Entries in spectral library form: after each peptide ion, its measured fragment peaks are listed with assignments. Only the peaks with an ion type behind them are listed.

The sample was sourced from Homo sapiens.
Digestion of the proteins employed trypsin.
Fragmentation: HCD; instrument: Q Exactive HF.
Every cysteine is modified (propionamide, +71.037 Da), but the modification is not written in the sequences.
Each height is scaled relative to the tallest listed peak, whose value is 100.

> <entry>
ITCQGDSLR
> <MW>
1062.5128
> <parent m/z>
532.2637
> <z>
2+
MZ,height,Ion
74.061,3,Imm-T
84.045,7,Imm-Q-NH3
86.097,100,Imm-L/I
88.040,3,Imm-D
101.071,6,Imm-Q
112.087,7,Imm-R-NH3
158.093,4,y1-NH3
173.129,3,SL-CO internal
175.119,29,y1
187.144,23,a2
197.129,3,b2-H2O
201.124,14,SL internal
215.139,8,b2
248.107,7,TC-CO internal
271.176,4,y2-NH3
276.102,3,TC internal
288.203,7,y2
303.113,3,CQ internal
375.236,16,y3
425.197,3,y7²⁺
475.719,2,y8²⁺
547.284,26,y5
658.318,3,y6-NH3
675.345,16,y6
849.387,22,y7
950.442,8,y8
Assignment confidence: very strong

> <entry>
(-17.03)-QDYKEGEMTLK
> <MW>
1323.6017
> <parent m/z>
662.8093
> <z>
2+
MZ,height,Ion
101.071,5,Imm-Q
102.055,4,Imm-E
104.053,5,Imm-M
129.102,100,y1-H2O
130.086,26,y1-NH3
136.075,40,Imm-Y
147.112,37,y1
260.196,13,y2
292.165,12,YK internal
361.244,9,y3
468.245,6,y8²⁺
492.282,9,y4
500.211,2,b4-H2O
518.220,2,b4
549.776,9,y9²⁺
629.256,4,b5-H2O
647.264,15,b5
653.795,6,precursor-H2O²⁺
678.346,23,y6
789.382,7,y7-H2O
807.389,30,y7
833.323,7,b7
Assignment confidence: very strong

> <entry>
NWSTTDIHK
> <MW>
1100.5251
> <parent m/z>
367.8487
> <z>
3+
MZ,height,Ion
84.081,24,Imm-K-NH3
86.097,100,Imm-L/I
87.056,18,a1
88.040,17,Imm-D
110.071,41,Imm-H
129.102,23,y1-H2O
130.086,14,y1-NH3
147.113,23,y1
159.091,25,Imm-W
199.131,12,y3²⁺
266.160,15,y2-H2O
273.134,19,a2
284.103,8,b2-NH3
284.171,23,y2
366.176,5,DIH internal
397.256,12,y3
512.282,14,y4
613.329,11,y5
Assignment confidence: very strong

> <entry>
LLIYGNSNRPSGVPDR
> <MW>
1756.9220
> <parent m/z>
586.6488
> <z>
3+
MZ,height,Ion
136.075,12,Imm-Y
175.118,25,y1
199.180,49,a2
213.087,2,PD internal
227.175,42,b2
249.159,9,IY-CO internal
277.153,2,IY internal
340.258,5,b3
370.171,9,y3-NH3
387.197,7,y3
499.256,2,y9²⁺
542.777,5,y10²⁺
599.798,7,y11²⁺
619.304,2,y12-H2O²⁺
619.797,5,y12-NH3²⁺
628.308,54,y12²⁺
700.833,2,y13-H2O²⁺
701.328,8,y13-NH3²⁺
709.839,100,y13²⁺
727.370,14,y7
757.373,2,y14-H2O²⁺
757.871,6,y14-NH3²⁺
766.381,82,y14²⁺
822.923,12,y15²⁺
1067.511,2,y10-NH3
Assignment confidence: very strong

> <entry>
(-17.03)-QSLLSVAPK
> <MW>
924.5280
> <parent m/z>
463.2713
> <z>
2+
MZ,height,Ion
70.066,29,Imm-P
72.081,19,Imm-V
84.045,14,a1
84.081,18,Imm-K-NH3
86.097,100,Imm-L/I
101.071,3,Imm-Q
101.107,2,Imm-K
129.102,19,y1-H2O
130.086,9,y1-NH3
141.102,2,AP-CO internal
147.112,15,y1
169.096,2,AP internal
173.128,1,SL-CO internal
183.112,2,SL-H2O internal
187.108,2,SV internal
201.122,4,SL internal
226.153,4,y2-H2O
244.165,28,y2
294.144,2,b3-H2O
312.155,2,b3
315.202,11,y3
397.245,2,y4-NH3
414.270,2,y4
501.302,22,y5
614.388,3,y6
Assignment confidence: very strong